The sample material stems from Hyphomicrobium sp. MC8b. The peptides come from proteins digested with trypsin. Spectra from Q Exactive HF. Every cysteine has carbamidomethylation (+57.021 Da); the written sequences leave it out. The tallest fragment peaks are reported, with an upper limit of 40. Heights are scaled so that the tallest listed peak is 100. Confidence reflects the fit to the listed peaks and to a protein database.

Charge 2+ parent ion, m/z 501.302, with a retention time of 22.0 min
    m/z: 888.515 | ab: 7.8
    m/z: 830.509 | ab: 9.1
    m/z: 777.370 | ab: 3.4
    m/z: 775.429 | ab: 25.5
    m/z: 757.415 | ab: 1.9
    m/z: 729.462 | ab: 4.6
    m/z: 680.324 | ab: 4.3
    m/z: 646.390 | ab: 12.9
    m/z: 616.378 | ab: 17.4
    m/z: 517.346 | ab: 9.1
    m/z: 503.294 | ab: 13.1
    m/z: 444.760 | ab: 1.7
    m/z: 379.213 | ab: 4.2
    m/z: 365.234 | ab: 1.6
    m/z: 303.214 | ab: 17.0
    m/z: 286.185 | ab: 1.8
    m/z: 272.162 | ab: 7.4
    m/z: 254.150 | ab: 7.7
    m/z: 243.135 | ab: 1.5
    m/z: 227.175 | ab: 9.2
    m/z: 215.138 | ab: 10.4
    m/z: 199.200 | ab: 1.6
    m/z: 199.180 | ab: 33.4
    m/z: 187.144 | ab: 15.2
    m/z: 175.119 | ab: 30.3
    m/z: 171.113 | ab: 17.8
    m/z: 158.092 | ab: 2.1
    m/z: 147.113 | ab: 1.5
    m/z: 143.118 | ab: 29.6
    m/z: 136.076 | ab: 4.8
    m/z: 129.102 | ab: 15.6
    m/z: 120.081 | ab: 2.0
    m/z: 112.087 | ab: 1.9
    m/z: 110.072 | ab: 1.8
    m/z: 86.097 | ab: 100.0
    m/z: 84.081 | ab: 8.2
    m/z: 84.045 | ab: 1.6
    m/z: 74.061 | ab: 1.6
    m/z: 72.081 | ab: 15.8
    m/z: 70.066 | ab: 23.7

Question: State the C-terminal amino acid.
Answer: That is arginine (R).

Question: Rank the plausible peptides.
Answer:
#1 ILEETIKR - 0.99

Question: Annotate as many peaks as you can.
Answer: 74.061 [immonium T] | 84.045 [immonium E-H2O] | 84.081 [immonium K-NH3] | 86.097 [immonium L/I] | 112.087 [immonium R-NH3] | 158.092 [y1-NH3] | 175.119 [y1] | 187.144 [TI-CO internal] | 199.180 [a2] | 215.138 [TI internal] | 227.175 [b2] | 243.135 [LE internal] | 286.185 [y2-NH3] | 303.214 [y2] | 379.213 [y6-H2O++] | 444.760 [y7++] | 517.346 [y4] | 646.390 [y5] | 757.415 [y6-H2O] | 775.429 [y6] | 888.515 [y7]
Likely co-fragmented peptide: AVTLIAEKR, 2+, precursor 500.81. Ions: 171.113 [b2] | 272.162 [b3] | 503.294 [y4] | 616.378 [y5] | 729.462 [y6] | 830.509 [y7]